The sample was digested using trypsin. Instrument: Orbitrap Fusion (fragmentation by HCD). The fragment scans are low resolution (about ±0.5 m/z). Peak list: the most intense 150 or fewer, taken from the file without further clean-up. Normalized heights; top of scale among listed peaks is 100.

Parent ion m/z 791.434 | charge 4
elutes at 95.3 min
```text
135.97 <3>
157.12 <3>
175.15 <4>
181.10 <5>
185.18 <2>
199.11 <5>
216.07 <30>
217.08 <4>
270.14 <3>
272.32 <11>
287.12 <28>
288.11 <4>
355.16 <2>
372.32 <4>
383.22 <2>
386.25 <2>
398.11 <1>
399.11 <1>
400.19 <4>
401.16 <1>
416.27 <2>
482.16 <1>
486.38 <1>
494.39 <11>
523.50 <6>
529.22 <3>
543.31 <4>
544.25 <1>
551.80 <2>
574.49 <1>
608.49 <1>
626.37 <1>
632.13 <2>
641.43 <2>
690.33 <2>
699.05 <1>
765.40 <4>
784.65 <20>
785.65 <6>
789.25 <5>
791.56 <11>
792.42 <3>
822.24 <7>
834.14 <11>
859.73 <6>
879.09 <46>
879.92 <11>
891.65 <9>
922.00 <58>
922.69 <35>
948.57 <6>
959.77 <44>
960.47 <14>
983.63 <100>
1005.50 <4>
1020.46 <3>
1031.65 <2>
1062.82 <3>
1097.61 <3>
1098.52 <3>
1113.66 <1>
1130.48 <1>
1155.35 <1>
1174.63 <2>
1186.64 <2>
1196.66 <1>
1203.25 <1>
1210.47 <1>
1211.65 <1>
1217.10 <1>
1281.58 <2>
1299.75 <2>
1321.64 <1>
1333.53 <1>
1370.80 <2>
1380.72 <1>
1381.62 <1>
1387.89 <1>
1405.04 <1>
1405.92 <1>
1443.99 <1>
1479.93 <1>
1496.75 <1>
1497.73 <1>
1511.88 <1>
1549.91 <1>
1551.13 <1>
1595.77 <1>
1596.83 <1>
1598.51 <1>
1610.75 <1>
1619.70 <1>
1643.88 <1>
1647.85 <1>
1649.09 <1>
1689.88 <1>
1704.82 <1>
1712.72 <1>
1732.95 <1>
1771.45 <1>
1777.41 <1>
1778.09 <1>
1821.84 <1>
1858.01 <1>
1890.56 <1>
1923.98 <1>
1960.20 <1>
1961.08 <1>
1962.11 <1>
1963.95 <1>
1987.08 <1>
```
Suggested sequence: SQAIEGLVK[Acetyl]ANDIDVPAALIDSEIDVLRR
Chance of being right: 75%
Measured neutral mass: 3161.707 Da
Fragment matches: {"157.12": "y1-H2O", "175.15": "y1", "199.11": "b2-NH3", "216.07": "b2", "270.14": "b3-NH3", "272.32": "y4^2+", "287.12": "b3", "372.32": "a4", "386.25": "y6^2+", "400.19": "b4", "401.16": "b4 13C", "494.39": "y8^2+", "523.50": "y14^3+", "529.22": "b5", "543.31": "y4", "544.25": "y4 13C", "551.80": "y9^2+", "784.65": "y14^2+", "822.24": "y22^3+", "834.14": "y15^2+", "879.09": "y24^3+", "891.65": "y16^2+", "922.00": "y25^3+", "959.77": "y26^3+", "983.63": "y27^3+", "1005.50": "y18^2+", "1062.82": "y19^2+"}